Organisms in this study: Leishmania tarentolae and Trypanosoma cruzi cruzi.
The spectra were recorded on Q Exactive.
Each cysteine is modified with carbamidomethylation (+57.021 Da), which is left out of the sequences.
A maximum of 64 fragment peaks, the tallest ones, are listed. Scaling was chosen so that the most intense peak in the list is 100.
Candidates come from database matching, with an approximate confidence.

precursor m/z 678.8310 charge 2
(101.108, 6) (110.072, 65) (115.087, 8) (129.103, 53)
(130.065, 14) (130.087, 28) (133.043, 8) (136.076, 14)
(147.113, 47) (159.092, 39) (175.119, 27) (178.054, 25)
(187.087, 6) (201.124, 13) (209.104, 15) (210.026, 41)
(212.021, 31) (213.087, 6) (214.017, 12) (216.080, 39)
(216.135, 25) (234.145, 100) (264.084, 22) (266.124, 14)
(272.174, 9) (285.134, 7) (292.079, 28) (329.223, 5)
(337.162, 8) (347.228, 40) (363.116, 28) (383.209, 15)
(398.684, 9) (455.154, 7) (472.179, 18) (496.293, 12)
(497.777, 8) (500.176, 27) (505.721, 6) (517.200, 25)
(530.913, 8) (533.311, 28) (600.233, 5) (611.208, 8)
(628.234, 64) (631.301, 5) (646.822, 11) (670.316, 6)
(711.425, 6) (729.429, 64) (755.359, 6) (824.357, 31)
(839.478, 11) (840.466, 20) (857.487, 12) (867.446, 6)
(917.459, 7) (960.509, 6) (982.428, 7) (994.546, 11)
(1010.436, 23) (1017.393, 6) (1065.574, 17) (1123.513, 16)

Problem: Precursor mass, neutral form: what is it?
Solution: In daltons, 1355.647, from (m/z − 1.00728) × 2.

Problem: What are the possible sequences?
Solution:
  CMAHQPVWLSK [near certain]

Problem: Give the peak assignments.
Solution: {"101.108": "immonium K", "110.072": "immonium H", "129.103": "y1-H2O", "130.087": "y1-NH3", "133.043": "a1", "147.113": "y1", "159.092": "immonium W", "201.124": "internal-LS", "209.104": "internal-AH", "216.135": "y2-H2O", "234.145": "y2", "264.084": "a2", "266.124": "internal-HQ", "292.079": "b2", "329.223": "y3-H2O", "337.162": "internal-AHQ", "347.228": "y3", "363.116": "b3", "383.209": "internal-PVW", "472.179": "a4", "496.293": "internal-PVWL", "497.777": "y8²⁺", "500.176": "b4", "505.721": "b8²⁺", "533.311": "y4", "600.233": "a5", "611.208": "b5-NH3", "628.234": "b5", "670.316": "precursor-NH3²⁺", "711.425": "y6-H2O", "729.429": "y6", "824.357": "b7", "839.478": "y7-H2O", "840.466": "y7-NH3", "857.487": "y7", "982.428": "a8", "994.546": "y8", "1010.436": "b8", "1123.513": "b9"}

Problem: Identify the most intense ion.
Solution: Identity of m/z 234.145: y2 - the last 2 residues (SK), charge 1+.

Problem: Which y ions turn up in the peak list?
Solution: y1, y2, y3, y4, y6, y7 and y8.

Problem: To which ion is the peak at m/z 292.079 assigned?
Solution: That peak, m/z 292.079, is b2: the first 2 residues (CM), charge 1+.

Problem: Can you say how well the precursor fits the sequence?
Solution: The m/z calculates to 678.8312, so the error is -0.3 ppm.